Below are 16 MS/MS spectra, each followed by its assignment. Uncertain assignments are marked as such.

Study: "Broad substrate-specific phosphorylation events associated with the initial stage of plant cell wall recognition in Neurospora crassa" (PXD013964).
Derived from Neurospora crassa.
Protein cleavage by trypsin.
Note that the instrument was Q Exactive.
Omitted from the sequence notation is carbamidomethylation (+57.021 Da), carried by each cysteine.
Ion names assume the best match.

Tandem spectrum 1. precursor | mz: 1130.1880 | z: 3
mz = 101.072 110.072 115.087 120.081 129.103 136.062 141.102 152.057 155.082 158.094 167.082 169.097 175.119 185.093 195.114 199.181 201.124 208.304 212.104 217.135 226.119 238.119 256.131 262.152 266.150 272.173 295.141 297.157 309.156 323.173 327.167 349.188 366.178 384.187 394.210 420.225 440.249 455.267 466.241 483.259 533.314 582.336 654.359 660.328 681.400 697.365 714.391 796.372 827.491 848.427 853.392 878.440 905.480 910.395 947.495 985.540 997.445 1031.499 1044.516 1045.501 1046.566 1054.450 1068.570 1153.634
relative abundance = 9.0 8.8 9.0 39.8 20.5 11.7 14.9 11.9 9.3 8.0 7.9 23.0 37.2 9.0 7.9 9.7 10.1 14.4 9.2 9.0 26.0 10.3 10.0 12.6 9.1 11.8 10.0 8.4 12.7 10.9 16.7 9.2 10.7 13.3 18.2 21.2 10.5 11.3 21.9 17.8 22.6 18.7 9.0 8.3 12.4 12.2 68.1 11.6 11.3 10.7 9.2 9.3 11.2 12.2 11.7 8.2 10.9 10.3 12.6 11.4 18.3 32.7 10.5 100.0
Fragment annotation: y1 +R at 175.119, y2 +S at 262.152, y4 +GF at 466.241, y8 at 796.372, y9 +G at 853.392, y10 +G at 910.395, y11 +S at 997.445, y12 +G at 1054.450, b6 at 455.267, y1-17 at 158.094, a2 at 199.181, PTG-18 internal at 238.119, PTG internal at 256.131, imm Q at 101.072, imm F at 120.081
Putative IDs:
1) ILGGGGLYSVS(+79.97)PTGSAVSLSSSFQGSGGGGSEGFSR selected as M+2, probability 30%
2) ILGGGGLYS(+79.97)VSPTGSAVSLSSSFQGSGGGGSEGFSR selected as M+2, probability 15%
3) ILGGGGLY(+79.97)SVSPTGSAVSLSSSFQGSGGGGSEGFSR selected as M+2, probability 10%
4) ILGGGGLYSVSPTGSAVSLSSS(+79.97)FQGSGGGGSEGFSR selected as M+2, probability 10%
5) another sequence or form, probability 35%

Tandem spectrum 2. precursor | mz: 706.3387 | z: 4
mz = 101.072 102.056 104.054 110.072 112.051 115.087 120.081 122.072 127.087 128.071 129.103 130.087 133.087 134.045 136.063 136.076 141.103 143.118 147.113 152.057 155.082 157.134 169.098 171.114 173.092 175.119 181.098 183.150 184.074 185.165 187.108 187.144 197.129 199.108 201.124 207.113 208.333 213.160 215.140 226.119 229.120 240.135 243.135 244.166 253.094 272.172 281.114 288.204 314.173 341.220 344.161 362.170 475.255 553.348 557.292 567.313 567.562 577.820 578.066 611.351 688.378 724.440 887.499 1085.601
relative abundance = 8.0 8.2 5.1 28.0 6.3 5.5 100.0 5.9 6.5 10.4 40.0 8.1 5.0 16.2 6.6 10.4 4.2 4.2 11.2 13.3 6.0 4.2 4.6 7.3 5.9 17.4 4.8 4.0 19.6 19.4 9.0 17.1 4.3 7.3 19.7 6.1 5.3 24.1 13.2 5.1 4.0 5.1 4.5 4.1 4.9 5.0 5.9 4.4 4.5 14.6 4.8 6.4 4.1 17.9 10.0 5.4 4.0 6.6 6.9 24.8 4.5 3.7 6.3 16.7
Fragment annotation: y1 +R at 175.119, y2 +P at 272.172, y5 +PAL at 553.348, y6^2 +K at 341.220, y11^2 at 577.820, imm Q at 101.072, imm H at 110.072
Putative IDs:
1) SSIHQQQQHNGGPTS(+79.97)PTSSTKPALPR selected as M+1, probability 15%
2) S(+79.97)SIHQQQQHNGGPTSPTSSTKPALPR selected as M+1, probability 15%
3) S(+79.97)SIHQQQQHN(+0.98)GGPTSPTSSTKPALPR, probability 15%
4) SS(+79.97)IHQQQQHNGGPTSPTSSTKPALPR selected as M+1, probability 5%
5) another sequence or form, probability 50%

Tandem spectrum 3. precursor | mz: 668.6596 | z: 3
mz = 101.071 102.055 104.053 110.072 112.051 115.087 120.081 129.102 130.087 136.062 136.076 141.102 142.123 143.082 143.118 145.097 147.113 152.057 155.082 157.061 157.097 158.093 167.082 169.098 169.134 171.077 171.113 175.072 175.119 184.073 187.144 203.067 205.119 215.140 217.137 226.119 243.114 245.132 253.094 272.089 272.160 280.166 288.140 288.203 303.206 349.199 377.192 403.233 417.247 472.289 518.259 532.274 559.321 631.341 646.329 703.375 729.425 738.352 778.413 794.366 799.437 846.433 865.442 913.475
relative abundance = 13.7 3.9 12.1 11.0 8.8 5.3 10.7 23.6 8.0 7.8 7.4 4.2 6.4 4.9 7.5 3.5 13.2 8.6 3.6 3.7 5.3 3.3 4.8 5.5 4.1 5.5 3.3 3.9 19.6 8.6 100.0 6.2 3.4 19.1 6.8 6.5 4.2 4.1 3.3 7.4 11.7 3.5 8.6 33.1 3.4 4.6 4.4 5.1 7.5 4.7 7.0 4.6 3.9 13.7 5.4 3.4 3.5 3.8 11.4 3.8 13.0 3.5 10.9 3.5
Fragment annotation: y1 +K at 147.113, y3 +GV at 303.206, y4 +N at 417.247, y5 +D at 532.274, y6 +V at 631.341, y8 +PA at 799.437, y9 +N at 913.475, b2 +TI at 215.140, b3 +G at 272.160, b15^2 at 794.366, y1-18 at 129.102, y1-17 at 130.087, y13-98^2 at 646.329, y17-98^2 at 846.433, a2 at 187.144, PA-28 internal at 141.102, IG-28 internal at 143.118, GV internal at 157.097, PA internal at 169.098, IG internal at 171.113, MI-28 internal at 217.137, MI internal at 245.132, GVM internal at 288.140, imm M at 104.053, imm H at 110.072
Putative IDs:
1) TIGVMITAS(+79.97)HNPAVDNGVK, probability 60%
2) TIGVMIT(+79.97)ASHNPAVDNGVK, probability 40%

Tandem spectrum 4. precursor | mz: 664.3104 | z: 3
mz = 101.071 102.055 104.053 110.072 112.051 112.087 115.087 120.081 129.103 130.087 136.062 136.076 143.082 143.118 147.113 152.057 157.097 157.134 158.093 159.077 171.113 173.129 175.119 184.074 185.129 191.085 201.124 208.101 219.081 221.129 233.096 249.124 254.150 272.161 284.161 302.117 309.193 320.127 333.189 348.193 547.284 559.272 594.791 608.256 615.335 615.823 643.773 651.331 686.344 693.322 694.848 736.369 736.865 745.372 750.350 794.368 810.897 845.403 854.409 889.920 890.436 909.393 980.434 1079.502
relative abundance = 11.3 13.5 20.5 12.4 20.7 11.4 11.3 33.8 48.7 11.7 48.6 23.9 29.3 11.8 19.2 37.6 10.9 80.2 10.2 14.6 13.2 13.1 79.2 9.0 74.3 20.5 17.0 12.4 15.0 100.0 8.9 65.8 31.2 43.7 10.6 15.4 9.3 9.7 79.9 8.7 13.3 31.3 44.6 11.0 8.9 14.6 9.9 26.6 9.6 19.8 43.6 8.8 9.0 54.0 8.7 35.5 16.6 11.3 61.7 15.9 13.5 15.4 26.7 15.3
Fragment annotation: y1 +R at 175.119, y3 +SA at 333.189, y5 +VD at 547.284, y12^2 at 608.256, y13^2 +A at 643.773, y16^2 +TSL at 794.368, b2 +LA at 185.129, b3 +S at 272.161, y1-17 at 158.093, y12-98^2 at 559.272, y13-98^2 at 594.791, y14-98^2 at 651.331, y15-98^2 at 694.848, y16-98^2 at 745.372, y17-98^2 at 810.897, y18-98^2 at 854.409, y19-98^2 at 889.920, b3-18 at 254.150, a2 at 157.134, AS internal at 159.077, SL-28 internal at 173.129, SM-28 internal at 191.085, SL internal at 201.124, SM internal at 219.081, MT internal at 233.096, SMT-18 internal at 302.117, SMT internal at 320.127, imm M at 104.053, imm R-17 at 112.087
Putative IDs:
1) LASMTSLAGS(+79.97)GSRGSVDSAR selected as M+1, probability 35%
2) LASMTSLAGSGSRGS(+79.97)VDSAR selected as M+1, probability 30%
3) LASMTSLAGSGS(+79.97)RGSVDSAR selected as M+1, probability 25%

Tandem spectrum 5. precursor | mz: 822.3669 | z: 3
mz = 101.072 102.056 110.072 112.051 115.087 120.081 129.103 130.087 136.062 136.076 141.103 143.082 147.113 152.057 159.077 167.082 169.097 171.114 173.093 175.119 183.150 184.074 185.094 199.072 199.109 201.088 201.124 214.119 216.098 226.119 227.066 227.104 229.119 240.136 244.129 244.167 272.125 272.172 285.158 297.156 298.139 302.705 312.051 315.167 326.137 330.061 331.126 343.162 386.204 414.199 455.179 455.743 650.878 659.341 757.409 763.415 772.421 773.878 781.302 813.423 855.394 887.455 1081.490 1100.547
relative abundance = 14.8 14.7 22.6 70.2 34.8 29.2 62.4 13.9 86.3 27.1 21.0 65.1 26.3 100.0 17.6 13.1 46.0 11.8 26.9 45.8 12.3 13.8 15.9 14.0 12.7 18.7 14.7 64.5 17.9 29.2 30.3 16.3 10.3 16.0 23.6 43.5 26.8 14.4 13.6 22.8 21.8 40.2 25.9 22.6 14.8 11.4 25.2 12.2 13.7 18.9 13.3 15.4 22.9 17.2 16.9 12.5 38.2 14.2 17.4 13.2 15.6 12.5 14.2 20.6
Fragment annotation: y1 +K at 147.113, y7 at 855.394, y9 +PE at 1081.490, b2 +AA at 143.082, b3 +A at 214.119, b4 +A at 285.158, b5 +E at 414.199, b13 at 1100.547, y1-18 at 129.103, y1-17 at 130.087, y3-17 at 386.204, a2 at 115.087, imm Q at 101.072, imm E at 102.056, imm H at 110.072
Putative IDs:
1) AAAAEAATAAITSDS(+79.97)PEGHEEQQK selected as M+2, probability 65%
2) AAAAEAATAAITS(+79.97)DSPEGHEEQQK selected as M+2, probability 10%
3) AAAAEAATAAIT(+79.97)SDSPEGHEEQQK selected as M+2, probability 5%
4) another sequence or form, probability 20%

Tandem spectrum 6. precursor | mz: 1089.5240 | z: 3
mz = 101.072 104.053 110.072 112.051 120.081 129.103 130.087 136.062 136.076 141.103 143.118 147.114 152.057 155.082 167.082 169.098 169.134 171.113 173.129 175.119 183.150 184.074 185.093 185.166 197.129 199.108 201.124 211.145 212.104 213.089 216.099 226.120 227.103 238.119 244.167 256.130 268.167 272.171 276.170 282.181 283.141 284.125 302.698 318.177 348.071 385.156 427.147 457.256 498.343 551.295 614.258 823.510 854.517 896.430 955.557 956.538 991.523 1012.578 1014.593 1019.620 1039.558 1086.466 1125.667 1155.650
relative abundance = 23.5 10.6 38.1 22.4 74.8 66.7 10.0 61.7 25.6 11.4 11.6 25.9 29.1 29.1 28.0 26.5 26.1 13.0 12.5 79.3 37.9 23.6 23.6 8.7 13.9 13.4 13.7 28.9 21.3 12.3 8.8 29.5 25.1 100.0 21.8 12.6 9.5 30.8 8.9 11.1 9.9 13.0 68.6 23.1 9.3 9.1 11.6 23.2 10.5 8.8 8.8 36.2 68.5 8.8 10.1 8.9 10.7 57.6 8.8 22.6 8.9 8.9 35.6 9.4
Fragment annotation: y1 +R at 175.119, y4 +PIL at 498.343, y8 at 854.517, y9 +T at 955.557, y10 +G at 1012.578, y11 +I at 1125.667, b2 +SP at 185.093, b3 +A at 256.130, b2-18 at 167.082, b3-18 at 238.119, b4-18 at 385.156, API internal at 282.181, imm M at 104.053, imm H at 110.072, imm F at 120.081
Putative IDs:
1) SPAM(+15.99)SSLT(+79.97)PAHSPGSFSNSTVIGTPTSAPILR selected as M+2, probability 30%
2) SPAM(+15.99)SSLTPAHS(+79.97)PGSFSNSTVIGTPTSAPILR selected as M+2, probability 25%
3) SPAM(+15.99)SS(+79.97)LTPAHSPGSFSNSTVIGTPTSAPILR selected as M+2, probability 10%
4) SPAM(+15.99)SSLTPAHSPGSFSNS(+79.97)TVIGTPTSAPILR selected as M+2, probability 5%
5) another sequence or form, probability 30%

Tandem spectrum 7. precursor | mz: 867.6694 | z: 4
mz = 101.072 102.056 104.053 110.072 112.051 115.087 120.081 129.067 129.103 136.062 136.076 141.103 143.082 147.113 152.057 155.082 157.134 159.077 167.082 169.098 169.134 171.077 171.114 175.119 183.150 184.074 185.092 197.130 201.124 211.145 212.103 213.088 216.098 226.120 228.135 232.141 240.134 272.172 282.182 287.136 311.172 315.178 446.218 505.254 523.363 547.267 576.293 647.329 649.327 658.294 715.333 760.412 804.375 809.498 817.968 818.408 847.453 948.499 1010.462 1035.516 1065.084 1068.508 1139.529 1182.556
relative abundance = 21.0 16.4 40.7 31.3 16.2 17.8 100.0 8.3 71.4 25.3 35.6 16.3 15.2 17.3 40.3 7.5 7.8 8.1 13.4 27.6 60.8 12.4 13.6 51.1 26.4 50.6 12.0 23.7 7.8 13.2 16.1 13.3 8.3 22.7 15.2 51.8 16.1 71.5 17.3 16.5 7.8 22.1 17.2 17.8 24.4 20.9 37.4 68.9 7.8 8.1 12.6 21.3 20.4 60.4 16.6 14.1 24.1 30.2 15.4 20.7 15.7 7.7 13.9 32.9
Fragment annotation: y1 +R at 175.119, y2 +G at 232.141, b5 at 523.363, b8 +TGQ at 809.498, b22^2 at 1065.084, y3-98 at 315.178, y4-98 at 446.218, y5-98 at 547.267, y7-98 at 804.375, y19-98^2 at 1010.462, y23-98^2 at 1182.556, b4-17^2 at 197.130, PIA internal at 282.182, TGQ internal at 287.136, imm Q at 101.072, imm E at 102.056, imm M at 104.053
Putative IDs:
1) KPIAITGQPVSGSLPRPPTSSGMSSMEQTMT(+79.97)GR selected as M+1, probability 90%

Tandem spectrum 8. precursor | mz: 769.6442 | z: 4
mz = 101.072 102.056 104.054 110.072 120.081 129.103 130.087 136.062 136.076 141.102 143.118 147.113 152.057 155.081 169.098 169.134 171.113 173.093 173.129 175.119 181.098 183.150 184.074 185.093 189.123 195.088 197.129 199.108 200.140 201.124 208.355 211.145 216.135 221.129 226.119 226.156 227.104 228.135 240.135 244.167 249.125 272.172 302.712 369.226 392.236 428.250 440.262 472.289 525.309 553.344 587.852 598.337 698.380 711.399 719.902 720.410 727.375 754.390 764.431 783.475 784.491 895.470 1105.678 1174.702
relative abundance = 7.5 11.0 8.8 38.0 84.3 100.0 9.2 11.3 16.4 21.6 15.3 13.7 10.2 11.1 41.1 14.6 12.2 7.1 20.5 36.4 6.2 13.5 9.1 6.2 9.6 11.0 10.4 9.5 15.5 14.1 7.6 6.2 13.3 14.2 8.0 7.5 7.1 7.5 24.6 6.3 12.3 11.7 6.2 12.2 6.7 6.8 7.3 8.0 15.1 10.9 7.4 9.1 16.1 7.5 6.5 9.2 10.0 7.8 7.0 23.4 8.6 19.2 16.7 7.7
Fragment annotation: y1 +R at 175.119, y4 +PSI at 472.289, y7 +PLT at 783.475, y7^2 at 392.236, y10 +PPK at 1105.678, y10^2 at 553.344, y10^3 at 369.226, b2 +SK at 216.135, y4-17^2 at 228.135, y11-98 at 1174.702, y11-98^2 at 587.852, b2-17 at 199.108, imm Q at 101.072, imm E at 102.056
Putative IDs:
1) SKNQSGISSSATEGPVGSKS(+79.97)PPKPLTPSIR selected as M+1, probability 55%
2) another sequence or form, probability 45%

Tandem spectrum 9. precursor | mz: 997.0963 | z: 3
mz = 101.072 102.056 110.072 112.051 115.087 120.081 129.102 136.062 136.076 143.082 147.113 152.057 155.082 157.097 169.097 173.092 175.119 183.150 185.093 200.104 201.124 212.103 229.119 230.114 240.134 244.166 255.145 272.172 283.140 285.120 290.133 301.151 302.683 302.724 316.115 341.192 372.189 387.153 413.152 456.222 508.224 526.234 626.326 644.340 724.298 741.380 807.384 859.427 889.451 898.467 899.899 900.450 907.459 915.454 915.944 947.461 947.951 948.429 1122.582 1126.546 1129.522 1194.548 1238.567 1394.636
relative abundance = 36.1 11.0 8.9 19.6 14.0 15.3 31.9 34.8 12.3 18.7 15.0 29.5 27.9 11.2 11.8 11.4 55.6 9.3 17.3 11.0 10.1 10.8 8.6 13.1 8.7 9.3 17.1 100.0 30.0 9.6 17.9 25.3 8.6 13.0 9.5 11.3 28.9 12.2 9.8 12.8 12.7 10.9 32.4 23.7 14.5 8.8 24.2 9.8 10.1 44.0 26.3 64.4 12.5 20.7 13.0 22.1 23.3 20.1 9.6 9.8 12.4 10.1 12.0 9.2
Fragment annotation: y1 +R at 175.119, y2 +P at 272.172, y6 at 724.298, b2 +AT at 173.092, b3 +Q at 301.151, b4 +A at 372.189, b10^2 at 526.234, y2-17 at 255.145, y3-98 at 341.192, y4-98 at 456.222, y6-98 at 626.326, y11-98 at 1126.546, y23-98^2 at 1194.548, b2-18 at 155.082, b3-18 at 283.140, PAA internal at 240.134, imm Q at 101.072, imm E at 102.056
Putative IDs:
1) ATQAMMSSSRPAATEEDGSDQIGLDS(+79.97)PR selected as M+1, probability 90%

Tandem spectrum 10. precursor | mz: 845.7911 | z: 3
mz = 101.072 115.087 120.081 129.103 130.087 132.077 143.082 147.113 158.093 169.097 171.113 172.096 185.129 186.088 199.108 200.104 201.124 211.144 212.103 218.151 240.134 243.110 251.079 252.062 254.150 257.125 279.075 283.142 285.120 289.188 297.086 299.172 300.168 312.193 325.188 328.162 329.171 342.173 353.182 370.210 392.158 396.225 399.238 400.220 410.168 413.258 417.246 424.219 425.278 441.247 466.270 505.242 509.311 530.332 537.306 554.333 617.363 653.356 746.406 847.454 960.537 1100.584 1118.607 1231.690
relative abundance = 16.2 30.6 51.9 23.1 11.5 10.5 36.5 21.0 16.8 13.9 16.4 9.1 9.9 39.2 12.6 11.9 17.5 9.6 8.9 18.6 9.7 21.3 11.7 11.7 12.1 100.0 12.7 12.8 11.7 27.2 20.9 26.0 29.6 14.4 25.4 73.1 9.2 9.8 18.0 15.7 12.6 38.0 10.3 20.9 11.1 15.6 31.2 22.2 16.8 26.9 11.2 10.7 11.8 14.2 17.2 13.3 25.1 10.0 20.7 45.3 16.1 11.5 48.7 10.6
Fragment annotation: no ion series assigned
Putative IDs: unidentified

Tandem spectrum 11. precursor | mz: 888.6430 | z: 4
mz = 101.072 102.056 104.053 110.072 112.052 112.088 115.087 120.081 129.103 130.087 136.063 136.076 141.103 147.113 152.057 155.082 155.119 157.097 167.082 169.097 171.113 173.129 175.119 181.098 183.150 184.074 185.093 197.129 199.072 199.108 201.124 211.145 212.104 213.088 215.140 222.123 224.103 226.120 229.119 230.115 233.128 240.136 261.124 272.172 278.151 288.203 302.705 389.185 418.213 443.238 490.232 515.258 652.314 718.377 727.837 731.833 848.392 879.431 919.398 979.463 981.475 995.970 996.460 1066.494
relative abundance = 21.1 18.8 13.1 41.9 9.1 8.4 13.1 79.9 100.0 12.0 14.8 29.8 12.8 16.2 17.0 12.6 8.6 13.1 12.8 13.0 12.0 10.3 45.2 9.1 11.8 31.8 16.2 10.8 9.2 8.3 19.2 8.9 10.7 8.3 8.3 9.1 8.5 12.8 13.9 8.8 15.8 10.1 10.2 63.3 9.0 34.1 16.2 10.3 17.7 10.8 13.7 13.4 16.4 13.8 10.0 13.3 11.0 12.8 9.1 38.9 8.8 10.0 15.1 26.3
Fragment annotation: y1 +R at 175.119, y2 +P at 272.172, y5 +HNE at 652.314, y6^3 +E at 261.124, y8 +PT at 979.463, y8^2 at 490.232, y9 +S at 1066.494, y12^2 +PYQ at 727.837, y15^2 +PGS at 848.392, y18^2 +PPT at 995.970, b4 at 418.213, b5 +P at 515.258, b2-17 at 199.108, b15-98^2 at 731.833, b18-18^2 at 919.398, ASA-18 internal at 212.104, ASA internal at 230.115, PYQ internal at 389.185, imm Q at 101.072, imm E at 102.056, imm M at 104.053, imm H at 110.072, imm R-17 at 112.088, imm Y at 136.076
Putative IDs:
1) KSMAPSMASASGMRS(+79.97)PPTPGSPYQSPTEHNEPR selected as M+1, probability 40%
2) KSMAPS(+79.97)MASASGMRSPPTPGSPYQSPTEHNEPR selected as M+1, probability 25%
3) KSMAPSMAS(+79.97)ASGMRSPPTPGSPYQSPTEHNEPR selected as M+1, probability 15%
4) KSMAPSMASAS(+79.97)GMRSPPTPGSPYQSPTEHNEPR selected as M+1, probability 10%

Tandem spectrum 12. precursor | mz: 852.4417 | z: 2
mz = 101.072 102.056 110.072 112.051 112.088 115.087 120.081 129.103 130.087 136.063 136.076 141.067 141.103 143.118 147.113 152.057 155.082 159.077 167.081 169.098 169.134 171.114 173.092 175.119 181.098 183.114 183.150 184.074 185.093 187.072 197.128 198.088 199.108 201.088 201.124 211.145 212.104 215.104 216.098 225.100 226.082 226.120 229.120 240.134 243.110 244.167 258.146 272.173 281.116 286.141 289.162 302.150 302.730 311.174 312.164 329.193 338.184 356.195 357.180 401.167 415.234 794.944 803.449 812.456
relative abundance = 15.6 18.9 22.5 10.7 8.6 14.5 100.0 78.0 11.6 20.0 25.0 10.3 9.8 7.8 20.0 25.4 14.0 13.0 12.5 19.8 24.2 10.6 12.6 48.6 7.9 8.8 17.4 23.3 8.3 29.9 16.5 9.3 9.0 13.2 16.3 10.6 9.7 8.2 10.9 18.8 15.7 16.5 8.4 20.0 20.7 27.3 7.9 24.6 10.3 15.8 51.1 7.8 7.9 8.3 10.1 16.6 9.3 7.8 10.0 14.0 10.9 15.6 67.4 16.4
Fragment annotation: y1 +K at 147.113, y2 +P at 244.167, b2 +GE at 187.072, b3 +V at 286.141, b4 +D at 401.167, y1-18 at 129.103, y1-17 at 130.087, a2 at 159.077, a3 at 258.146, imm Q at 101.072, imm E at 102.056, imm Y at 136.076
Putative IDs:
1) GEVDVAAVSQYEVLPK, probability 35%
2) RDHM(+15.99)RGIHVDNLPK, probability 5%
3) another sequence or form, probability 60%

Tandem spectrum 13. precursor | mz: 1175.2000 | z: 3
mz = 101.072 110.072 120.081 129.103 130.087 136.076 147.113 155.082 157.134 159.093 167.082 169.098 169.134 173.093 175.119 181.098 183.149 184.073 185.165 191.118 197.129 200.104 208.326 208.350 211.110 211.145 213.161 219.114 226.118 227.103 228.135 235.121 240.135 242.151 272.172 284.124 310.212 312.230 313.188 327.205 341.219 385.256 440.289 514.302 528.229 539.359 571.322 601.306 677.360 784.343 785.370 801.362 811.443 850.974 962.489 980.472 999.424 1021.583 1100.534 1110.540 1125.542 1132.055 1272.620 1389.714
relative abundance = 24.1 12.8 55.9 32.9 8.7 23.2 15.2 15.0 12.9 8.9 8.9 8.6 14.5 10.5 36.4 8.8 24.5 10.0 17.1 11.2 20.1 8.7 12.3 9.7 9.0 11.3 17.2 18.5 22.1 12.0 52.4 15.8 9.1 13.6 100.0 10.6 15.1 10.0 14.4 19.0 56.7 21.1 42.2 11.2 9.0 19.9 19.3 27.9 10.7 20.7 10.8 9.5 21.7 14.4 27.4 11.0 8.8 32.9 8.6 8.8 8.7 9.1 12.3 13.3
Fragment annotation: y1 +K at 147.113, y21^2 at 1132.055, b2 +FA at 219.114, y1-18 at 129.103, y1-17 at 130.087, b8-18 at 785.370, a2 at 191.118, imm F at 120.081, imm W at 159.093
Putative IDs:
1) FATDGPLTMTGS(+79.97)PSSSSPRPPLFADNSSTWTTK selected as M+2, probability 30%
2) FATDGPLTMT(+79.97)GSPSSSSPRPPLFADNSSTWTTK selected as M+2, probability 5%
3) FATDGPLTMTGSPSSSSPRPPLFADNSS(+79.97)TWTTK selected as M+2, probability 5%
4) another sequence or form, probability 60%

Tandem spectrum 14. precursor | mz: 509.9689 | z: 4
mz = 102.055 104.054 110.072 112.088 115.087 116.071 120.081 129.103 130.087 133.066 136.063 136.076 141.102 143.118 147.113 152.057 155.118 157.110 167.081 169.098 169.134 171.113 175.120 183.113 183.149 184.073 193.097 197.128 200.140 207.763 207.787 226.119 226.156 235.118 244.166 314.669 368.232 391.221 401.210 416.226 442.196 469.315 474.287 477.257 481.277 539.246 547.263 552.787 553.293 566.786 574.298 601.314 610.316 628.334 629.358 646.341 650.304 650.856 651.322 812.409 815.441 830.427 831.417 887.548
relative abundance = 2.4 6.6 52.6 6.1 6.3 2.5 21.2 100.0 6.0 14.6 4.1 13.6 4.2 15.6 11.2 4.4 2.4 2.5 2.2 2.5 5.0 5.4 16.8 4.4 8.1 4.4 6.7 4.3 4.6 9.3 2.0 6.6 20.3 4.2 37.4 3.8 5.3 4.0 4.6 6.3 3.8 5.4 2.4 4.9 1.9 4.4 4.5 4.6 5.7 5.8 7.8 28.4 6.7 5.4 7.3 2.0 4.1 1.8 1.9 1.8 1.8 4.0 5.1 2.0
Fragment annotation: y1 +R at 175.120, y4 +PGS at 416.226, y5 +M at 547.263, y6 +V at 646.341, y1-18 at 157.110, y6-18 at 628.334, y6-18^2 at 314.669, a2 at 193.097, imm M at 104.054, imm H at 110.072, imm R-17 at 112.088, imm Y at 136.076
Putative IDs:
1) GYGMHRDS(+79.97)PTAHVMPGSR selected as M+1, probability 20%
2) KAS(+79.97)VSHSSMGGHGGGMGGMPK, probability 15%
3) GY(+79.97)GMHRDSPTAHVMPGSR selected as M+1, probability 5%
4) another sequence or form, probability 60%

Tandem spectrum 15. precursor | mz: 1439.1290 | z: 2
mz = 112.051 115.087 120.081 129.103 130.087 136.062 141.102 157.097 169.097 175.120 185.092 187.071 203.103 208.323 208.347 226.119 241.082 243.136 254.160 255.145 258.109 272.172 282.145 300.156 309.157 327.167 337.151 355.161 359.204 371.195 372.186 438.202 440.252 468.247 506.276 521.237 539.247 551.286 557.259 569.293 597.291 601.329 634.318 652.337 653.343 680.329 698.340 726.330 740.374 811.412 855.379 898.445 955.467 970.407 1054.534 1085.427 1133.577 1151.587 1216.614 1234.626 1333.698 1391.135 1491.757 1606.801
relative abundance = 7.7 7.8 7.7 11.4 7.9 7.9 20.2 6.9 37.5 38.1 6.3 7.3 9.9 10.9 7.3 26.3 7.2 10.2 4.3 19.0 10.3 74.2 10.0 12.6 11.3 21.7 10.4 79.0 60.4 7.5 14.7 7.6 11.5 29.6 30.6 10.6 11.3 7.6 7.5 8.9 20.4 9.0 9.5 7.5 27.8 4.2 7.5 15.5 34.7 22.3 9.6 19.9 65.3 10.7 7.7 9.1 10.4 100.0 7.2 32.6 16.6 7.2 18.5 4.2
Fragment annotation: y1 +R at 175.120, y2 +P at 272.172, y3 +S at 359.204, y4 +F at 506.276, y5 +F at 653.343, y6 +S at 740.374, y7 +A at 811.412, y8 +S at 898.445, y9 +G at 955.467, y10 +V at 1054.534, y11 +P at 1151.587, b2 +TT at 203.103, b3 +P at 300.156, b4 +A at 371.195, b6 +GE at 557.259, y2-18 at 254.160, y2-17 at 255.145, y11-18 at 1133.577, y12-98 at 1234.626, y13-98 at 1333.698, y15-98 at 1491.757, y16-98 at 1606.801, b2-18 at 185.092, b3-18 at 282.145, b6-18 at 539.247, b7-18 at 652.337, VG-28 internal at 129.103, PA-28 internal at 141.102, VG internal at 157.097, PA internal at 169.097, GE internal at 187.071, PAG internal at 226.119, EL internal at 243.136, AGE internal at 258.109, TPAG internal at 327.167, PAGE internal at 355.161, PAGEL internal at 468.247, PAGELE internal at 597.291, imm F at 120.081
Putative IDs:
1) TTPAGELEEEDDGTVT(+79.97)PVGSASFFSPR selected as M+1, probability 99%

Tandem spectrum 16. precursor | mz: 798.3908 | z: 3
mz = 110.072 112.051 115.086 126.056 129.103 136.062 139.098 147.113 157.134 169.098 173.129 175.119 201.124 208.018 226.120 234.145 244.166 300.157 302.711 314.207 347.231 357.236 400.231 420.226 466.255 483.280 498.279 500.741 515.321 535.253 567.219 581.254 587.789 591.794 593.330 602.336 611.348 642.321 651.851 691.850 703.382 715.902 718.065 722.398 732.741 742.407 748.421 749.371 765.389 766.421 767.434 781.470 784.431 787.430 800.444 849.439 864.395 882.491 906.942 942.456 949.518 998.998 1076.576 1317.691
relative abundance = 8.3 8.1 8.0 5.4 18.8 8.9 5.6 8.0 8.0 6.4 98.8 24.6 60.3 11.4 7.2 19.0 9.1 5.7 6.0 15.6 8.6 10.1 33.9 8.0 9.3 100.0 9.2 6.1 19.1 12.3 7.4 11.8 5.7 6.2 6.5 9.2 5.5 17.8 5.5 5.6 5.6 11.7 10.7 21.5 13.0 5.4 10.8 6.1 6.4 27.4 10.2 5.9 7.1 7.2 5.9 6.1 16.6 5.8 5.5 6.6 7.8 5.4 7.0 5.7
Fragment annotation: y1 +R at 175.119, y3 +PQ at 400.231, y7 at 784.431, b4 at 581.254, b8^2 at 500.741, y7-18 at 766.421, b4-98 at 483.280, b9-98^2 at 535.253, b10-98^2 at 591.794, b11-98^2 at 642.321, b12-98^2 at 691.850, LTV internal at 314.207, PPPQ internal at 420.226
Putative IDs:
1) SRRT(+79.97)PPPQS(+79.97)LTVQPVTSPQR selected as M+1, probability 35%
2) SRRT(+79.97)PPPQSLTVQPVTS(+79.97)PQR selected as M+1, probability 25%
3) S(+79.97)RRTPPPQSLTVQPVTS(+79.97)PQR selected as M+1, probability 15%
4) S(+79.97)RRTPPPQS(+79.97)LTVQPVTSPQR selected as M+1, probability 10%
5) another sequence or form, probability 15%